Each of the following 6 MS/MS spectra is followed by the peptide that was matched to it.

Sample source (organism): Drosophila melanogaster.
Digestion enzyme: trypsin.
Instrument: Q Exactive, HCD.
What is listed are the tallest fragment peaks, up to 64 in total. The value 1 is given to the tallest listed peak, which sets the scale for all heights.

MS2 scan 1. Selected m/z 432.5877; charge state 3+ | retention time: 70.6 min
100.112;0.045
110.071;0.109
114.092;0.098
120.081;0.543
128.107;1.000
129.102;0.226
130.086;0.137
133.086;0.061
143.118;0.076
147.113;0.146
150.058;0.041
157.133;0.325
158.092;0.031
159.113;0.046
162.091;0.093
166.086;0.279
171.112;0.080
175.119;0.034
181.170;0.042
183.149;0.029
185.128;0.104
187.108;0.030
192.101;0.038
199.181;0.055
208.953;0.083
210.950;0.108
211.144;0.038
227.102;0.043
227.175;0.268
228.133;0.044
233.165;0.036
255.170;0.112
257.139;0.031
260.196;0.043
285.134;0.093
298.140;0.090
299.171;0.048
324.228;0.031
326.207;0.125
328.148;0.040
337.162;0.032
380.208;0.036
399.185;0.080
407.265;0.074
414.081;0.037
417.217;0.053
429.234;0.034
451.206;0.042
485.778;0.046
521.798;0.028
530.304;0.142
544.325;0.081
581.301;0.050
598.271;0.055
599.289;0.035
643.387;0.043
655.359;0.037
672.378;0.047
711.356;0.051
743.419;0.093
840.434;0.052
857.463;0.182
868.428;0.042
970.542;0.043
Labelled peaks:
- a(1), 128.107
- immonium F, 120.081
- int. AL-28, 157.133
- a(2), 227.175
- y(1)-18, 129.102
- y(7), 857.463
- y(1), 147.113
- y(1)-17, 130.086
- b(3), 326.207
- b(2), 255.170
- immonium H, 110.071
- int. AL, 185.128
- int. HF, 285.134
- y(6), 743.419
- y(4), 544.325
- int. VA, 171.112
- int. VA-28, 143.118
- y(3), 407.265
- y(7)-17, 840.434
- int. ALN, 299.171
- y(5), 672.378
- y(8)^2, 485.778
- int. LN, 228.133
- y(8), 970.542
- y(2), 260.196
- int. NAQH, 451.206
- y(5)-17, 655.359
- y(7)^2, 429.234
- int. AQH, 337.162
- int. HF-28, 257.139
Likeliest peptide: [Acetyl]-IVALNAQHFLK (fairly high)
Modifications: acetylation on the N-terminus
Chemical formula: C61H98N16O15
Theoretical neutral mass: 1294.7398 Da
Precursor error: +1.2 ppm
Matched intensity: 68%
Observed mass: 1294.741 Da
Residues the ladder does not order: I1-V2

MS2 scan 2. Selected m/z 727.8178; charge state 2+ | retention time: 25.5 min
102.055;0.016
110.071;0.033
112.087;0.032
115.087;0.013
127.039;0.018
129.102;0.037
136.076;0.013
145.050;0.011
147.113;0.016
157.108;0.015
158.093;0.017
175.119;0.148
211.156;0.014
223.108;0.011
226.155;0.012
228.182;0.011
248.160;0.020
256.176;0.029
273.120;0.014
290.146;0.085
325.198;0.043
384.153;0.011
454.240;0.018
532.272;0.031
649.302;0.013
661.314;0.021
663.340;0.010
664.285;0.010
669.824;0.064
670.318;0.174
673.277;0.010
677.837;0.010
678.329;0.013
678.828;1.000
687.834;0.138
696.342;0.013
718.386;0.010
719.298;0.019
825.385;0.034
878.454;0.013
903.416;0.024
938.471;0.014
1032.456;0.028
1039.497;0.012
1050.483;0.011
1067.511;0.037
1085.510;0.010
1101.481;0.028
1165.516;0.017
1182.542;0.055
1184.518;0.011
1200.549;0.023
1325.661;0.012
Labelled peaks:
- prec-98^2, 678.828
- y(1), 175.119
- y(2), 290.146
- b(10)-98, 1182.542
- b(3)-98, 325.198
- b(9)-98, 1067.511
- b(7)-98, 825.385
- immonium R-17, 112.087
- y(4), 532.272
- b(2), 256.176
- y(8), 1032.456
- y(9)-98, 1101.481
- y(7), 903.416
- y(10)-98, 1200.549
- y(5), 661.314
- prec-17^2, 719.298
- b(4)-98, 454.240
- y(1)-17, 158.093
- immonium E, 102.055
- y(1)-18, 157.108
- b(8)-98, 938.471
- y(2)-17, 273.120
- b(6)-98, 696.342
- a(2), 228.182
Likeliest peptide: RVS[Phospho]ENQEIEDR (high)
Modifications: phosphorylation on S3
Chemical formula: C54H92N19O26P
Theoretical neutral mass: 1453.6199 Da
Precursor error: +0.8 ppm
Matched intensity: 70%
Observed mass: 1453.621 Da
Residues the ladder does not order: R1-V2, N5-Q6, I8-E9

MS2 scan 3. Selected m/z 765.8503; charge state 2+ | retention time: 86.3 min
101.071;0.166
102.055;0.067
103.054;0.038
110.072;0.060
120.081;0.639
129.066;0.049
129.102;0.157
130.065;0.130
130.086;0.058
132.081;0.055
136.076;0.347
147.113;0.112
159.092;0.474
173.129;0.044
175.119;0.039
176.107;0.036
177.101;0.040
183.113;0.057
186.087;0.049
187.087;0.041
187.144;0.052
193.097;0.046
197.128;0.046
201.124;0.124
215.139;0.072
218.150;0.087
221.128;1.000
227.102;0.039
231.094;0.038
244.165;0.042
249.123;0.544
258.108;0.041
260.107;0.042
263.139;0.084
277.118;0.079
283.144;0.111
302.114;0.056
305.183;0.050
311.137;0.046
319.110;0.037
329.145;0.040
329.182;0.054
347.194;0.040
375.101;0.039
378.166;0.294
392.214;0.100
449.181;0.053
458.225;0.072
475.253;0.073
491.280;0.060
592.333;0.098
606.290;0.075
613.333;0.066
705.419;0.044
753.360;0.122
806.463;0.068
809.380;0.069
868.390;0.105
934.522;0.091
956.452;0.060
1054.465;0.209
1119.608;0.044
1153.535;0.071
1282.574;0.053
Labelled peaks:
- a(2), 221.128
- immonium F, 120.081
- b(2), 249.123
- immonium W, 159.092
- b(3), 378.166
- y(8), 1054.465
- immonium Q, 101.071
- y(1)-18, 129.102
- y(2)-17, 201.124
- y(6), 753.360
- y(1), 147.113
- y(7), 868.390
- y(2), 218.150
- int. FE, 277.118
- y(5), 606.290
- y(4), 475.253
- y(4)-17, 458.225
- y(9), 1153.535
- immonium E, 102.055
- y(1)-17, 130.086
- int. WD, 302.114
- y(3)-18, 329.182
- y(10), 1282.574
- int. WDF, 449.181
- int. QEA-18, 311.137
- int. MQ, 260.107
- int. QE, 258.108
- int. QEA, 329.145
- y(3), 347.194
Likeliest peptide: TFEVWDFMQEAK (high)
Modifications: none
Chemical formula: C71H99N15O21S
Theoretical neutral mass: 1529.6861 Da
Precursor error: -0.0 ppm
Matched intensity: 68%
Observed mass: 1529.686 Da
Residues the ladder does not order: T1-F2

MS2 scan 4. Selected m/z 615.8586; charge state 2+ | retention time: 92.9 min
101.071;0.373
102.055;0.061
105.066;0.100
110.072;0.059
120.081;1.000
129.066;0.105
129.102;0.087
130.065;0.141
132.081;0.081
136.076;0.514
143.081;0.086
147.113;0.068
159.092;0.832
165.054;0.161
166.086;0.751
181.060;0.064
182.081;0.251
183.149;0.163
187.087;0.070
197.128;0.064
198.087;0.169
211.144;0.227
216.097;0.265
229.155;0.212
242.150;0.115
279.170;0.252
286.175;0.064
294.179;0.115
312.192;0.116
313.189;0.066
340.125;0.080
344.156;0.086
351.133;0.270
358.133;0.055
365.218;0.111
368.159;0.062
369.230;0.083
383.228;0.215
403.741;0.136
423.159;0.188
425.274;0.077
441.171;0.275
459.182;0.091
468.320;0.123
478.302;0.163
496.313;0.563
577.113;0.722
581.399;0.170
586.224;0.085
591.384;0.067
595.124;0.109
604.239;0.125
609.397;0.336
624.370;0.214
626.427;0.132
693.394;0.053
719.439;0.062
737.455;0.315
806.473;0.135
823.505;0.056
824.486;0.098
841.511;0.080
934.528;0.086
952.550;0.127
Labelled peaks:
- immonium F, 120.081
- y(1), 166.086
- b(5), 496.313
- immonium Q, 101.071
- b(6), 609.397
- b(7), 737.455
- y(2), 279.170
- b(2), 211.144
- int. PLTA, 383.228
- int. PLTALQ, 624.370
- a(6), 581.399
- a(2), 183.149
- b(5)-18, 478.302
- b(8)-18, 806.473
- b(9), 952.550
- a(5), 468.320
- int. PLT, 312.192
- int. PLT-18, 294.179
- b(8), 824.486
- int. QSQ, 344.156
- b(9)-18, 934.528
- b(4), 425.274
- b(6)-18, 591.384
- int. ALQ, 313.189
- int. LTA, 286.175
- b(7)-18, 719.439
Likeliest peptide: LPLTALQSQLF (high)
Modifications: none
Chemical formula: C58H95N13O16
Theoretical neutral mass: 1229.7020 Da
Precursor error: +0.5 ppm
Matched intensity: 49%
Observed mass: 1229.703 Da
Residues the ladder does not order: L1-P2, L3-T4

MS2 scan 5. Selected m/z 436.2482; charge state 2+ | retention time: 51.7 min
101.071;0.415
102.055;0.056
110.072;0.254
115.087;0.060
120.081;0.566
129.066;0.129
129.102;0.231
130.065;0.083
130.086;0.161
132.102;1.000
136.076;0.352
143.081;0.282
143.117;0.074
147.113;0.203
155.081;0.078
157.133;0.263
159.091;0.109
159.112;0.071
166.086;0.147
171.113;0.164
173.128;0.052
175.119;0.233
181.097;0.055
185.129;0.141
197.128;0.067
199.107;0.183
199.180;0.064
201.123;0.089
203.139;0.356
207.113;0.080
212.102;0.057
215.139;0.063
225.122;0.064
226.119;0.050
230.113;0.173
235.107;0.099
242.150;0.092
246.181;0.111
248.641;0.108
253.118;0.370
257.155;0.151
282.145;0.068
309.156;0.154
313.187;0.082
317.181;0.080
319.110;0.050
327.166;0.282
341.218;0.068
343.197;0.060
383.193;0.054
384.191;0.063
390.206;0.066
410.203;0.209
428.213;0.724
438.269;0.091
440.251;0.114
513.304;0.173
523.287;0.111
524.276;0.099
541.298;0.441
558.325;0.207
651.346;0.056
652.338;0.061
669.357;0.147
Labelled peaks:
- y(1), 132.102
- b(4), 428.213
- b(5), 541.298
- immonium Q, 101.071
- y(2), 203.139
- int. PTQ, 327.166
- b(4)-18, 410.203
- b(2), 199.107
- a(5), 513.304
- a(2), 171.113
- int. PTQ-18, 309.156
- b(6), 669.357
- y(2)-18, 185.129
- int. PTQI, 440.251
- b(5)-18, 523.287
- b(5)-17, 524.276
- y(3)-18, 313.187
- b(3)-18, 282.145
- int. TQI, 343.197
- b(6)-18, 651.346
- b(2)-18, 181.097
Likeliest peptide: TPTQIQAL (high)
Modifications: none
Chemical formula: C38H66N10O13
Theoretical neutral mass: 870.4811 Da
Precursor error: +0.9 ppm
Matched intensity: 47%
Observed mass: 870.482 Da
Residues the ladder does not order: T1-P2, T3-Q4

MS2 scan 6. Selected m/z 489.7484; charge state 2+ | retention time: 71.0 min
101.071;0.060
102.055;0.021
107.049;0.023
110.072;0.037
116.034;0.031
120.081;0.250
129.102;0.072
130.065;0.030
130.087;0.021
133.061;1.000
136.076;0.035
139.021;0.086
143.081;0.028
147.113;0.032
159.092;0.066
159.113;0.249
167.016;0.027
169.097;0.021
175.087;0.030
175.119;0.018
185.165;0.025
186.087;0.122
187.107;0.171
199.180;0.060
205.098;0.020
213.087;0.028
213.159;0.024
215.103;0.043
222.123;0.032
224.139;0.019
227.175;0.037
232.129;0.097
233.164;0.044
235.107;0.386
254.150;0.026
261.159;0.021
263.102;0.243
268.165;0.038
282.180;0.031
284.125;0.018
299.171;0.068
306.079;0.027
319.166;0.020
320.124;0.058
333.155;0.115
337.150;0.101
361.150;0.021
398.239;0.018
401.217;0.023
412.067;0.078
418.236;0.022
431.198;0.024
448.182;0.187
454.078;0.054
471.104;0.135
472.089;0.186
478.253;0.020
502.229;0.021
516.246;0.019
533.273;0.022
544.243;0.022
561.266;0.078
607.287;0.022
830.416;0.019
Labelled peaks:
- y(1), 133.061
- a(2), 235.107
- immonium F, 120.081
- int. VS-28, 159.113
- b(2), 263.102
- b(4), 448.182
- int. VS, 187.107
- int. GQ, 186.087
- int. FGQ, 333.155
- y(2), 232.129
- b(5), 561.266
- int. GQI, 299.171
- immonium Q, 101.071
- b(3), 320.124
- y(2)-17, 215.103
- y(1)-17, 116.034
- int. IV-28, 185.165
- int. IV, 213.159
- b(5)-17, 544.243
- a(5), 533.273
- int. VS-18, 169.097
- int. FG, 205.098
- int. GQIV, 398.239
Likeliest peptide: DFGQIVSVN (high)
Modifications: none
Chemical formula: C43H67N11O15
Theoretical neutral mass: 977.4818 Da
Precursor error: +0.4 ppm
Matched intensity: 66%
Observed mass: 977.482 Da
Residues the ladder does not order: D1-F2, V6-S7